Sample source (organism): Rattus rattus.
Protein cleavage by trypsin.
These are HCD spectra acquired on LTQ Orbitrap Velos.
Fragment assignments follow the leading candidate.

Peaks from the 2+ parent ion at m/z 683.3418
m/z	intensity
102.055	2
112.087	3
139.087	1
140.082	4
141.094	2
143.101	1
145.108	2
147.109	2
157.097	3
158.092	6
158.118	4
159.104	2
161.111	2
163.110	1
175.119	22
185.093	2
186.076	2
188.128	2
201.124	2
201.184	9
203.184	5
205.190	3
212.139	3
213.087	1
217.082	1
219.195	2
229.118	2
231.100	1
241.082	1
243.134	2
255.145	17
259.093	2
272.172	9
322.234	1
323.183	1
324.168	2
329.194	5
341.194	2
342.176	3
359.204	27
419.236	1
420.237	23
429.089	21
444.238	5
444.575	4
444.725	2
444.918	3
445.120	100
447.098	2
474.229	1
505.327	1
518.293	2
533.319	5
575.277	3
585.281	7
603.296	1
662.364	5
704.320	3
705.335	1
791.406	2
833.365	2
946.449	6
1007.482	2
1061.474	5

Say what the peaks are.
175.119 y1, 272.172 y2, 359.204 y3, 474.229 y4, 575.277 y5, 704.320 y6, 833.365 y7, 946.449 y8, 420.237 b1, 533.319 b2, 662.364 b3, 791.406 b4, 1007.482 b6, 158.092 y1-NH3, 255.145 y2-NH3, 341.194 y3-H2O, 342.176 y3-NH3, 505.327 a2, 102.055 Imm-E, 112.087 Imm-R-NH3, 705.335 y6 iso1

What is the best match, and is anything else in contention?
(itraq8)-DLEETDSPR, probability 99%

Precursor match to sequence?
Expected m/z 683.3436; deviation -2.6 ppm.

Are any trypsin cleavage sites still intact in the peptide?
It has none.

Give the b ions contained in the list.
b1, b2, b3, b4 and b6.

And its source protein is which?
Rab11 family-interacting protein 3 (Rab11fip3, A0A8I6GLH8, Rattus norvegicus), residues 117 to 125; it is shared, with other genes numbering 1.